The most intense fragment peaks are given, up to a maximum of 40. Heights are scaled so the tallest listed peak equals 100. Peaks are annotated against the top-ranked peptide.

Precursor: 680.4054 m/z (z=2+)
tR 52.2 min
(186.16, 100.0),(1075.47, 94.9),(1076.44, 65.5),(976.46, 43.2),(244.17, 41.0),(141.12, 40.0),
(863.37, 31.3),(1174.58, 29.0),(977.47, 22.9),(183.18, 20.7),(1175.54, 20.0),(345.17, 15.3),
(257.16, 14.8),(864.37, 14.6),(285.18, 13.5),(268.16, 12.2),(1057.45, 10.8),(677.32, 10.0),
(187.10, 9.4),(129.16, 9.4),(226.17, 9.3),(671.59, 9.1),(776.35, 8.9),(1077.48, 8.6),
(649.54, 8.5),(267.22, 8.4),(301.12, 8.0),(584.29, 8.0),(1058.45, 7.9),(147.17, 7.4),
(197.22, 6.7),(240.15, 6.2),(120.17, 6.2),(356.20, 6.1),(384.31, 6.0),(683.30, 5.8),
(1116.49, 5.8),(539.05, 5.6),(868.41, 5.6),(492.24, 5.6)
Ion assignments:
ion	m/z
y1	147.17
y2	244.17
y3	345.17
y4	492.24
y6	677.32
y7	776.35
y8	863.37
y9	976.46
y10	1075.47
y11	1174.58
b1	186.16
b2	285.18
b3	384.31
b5	584.29
b6	683.30
b8	868.41
b10	1116.49
y2-H2O	226.17
b2-H2O	267.22
b2-NH3	268.16
a2	257.16
a3	356.20
precursor-H2O²⁺	671.59
imm F	120.17
y8 iso1	864.37
y9 iso1	977.47
y10 iso1	1076.44
y11 iso1	1175.54
Peptide: (cam)-KVVLSVNAFTPK (0.80); K(cam)VVLSVNAFTPK (0.10)
Source protein: ZP domain-containing protein (A0A913XQT1)
Location: 123-134
Measured neutral mass: 1358.796 Da

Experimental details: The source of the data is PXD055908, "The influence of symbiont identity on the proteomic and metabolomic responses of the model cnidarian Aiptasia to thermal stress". The sample was obtained from Exaiptasia diaphana. Experimental condition: material: host tissue fraction (symbionts removed). Proteolysis: trypsin. These are HCD spectra acquired on Orbitrap Fusion Lumos. Low-resolution MS/MS; allow 0.5 m/z on fragment masses.